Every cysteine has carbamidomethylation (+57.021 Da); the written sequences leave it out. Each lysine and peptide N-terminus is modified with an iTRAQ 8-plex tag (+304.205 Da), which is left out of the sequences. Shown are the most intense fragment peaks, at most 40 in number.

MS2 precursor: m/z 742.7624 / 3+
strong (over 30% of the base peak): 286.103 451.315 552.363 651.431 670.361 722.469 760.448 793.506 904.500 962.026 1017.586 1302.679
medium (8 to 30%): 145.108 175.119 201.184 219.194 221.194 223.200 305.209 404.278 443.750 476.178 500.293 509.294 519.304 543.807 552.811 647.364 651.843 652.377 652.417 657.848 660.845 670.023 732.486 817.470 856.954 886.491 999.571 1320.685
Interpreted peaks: cleaved tag (305.209) | b1 (404.278) | y1 (451.315) | b2 (519.304) | y2 (552.363) | b3 (647.364) | y3 (651.431) | y4 (722.469) | b4 (760.448) | y5 (793.506) | b5 (817.470) | b6-H2O (886.491) | b6 (904.500) | b7-H2O (999.571) | b7 (1017.586) | b10-H2O (1302.679) | b10 (1320.685)
Putative IDs: {"VN[+0.9840]QIGSISESIAAVTK": "95%"}
Elemental formula: C83[13C]14H168N24[15N]2O32
Calculated mass: 2225.2728 Da
Mass error: -3.4 ppm
Protein: phosphopyruvate hydratase (Q5WQL9)
Measured neutral mass: 2225.265 Da
Order not fixed by the main ion series: S8-S10

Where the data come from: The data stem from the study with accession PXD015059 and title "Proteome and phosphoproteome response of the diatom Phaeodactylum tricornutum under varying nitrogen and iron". Sample organism: Phaeodactylum tricornutum. The sample: material: cells. Proteins were proteolysed with trypsin. What were the spectra measured on? LTQ Orbitrap Velos.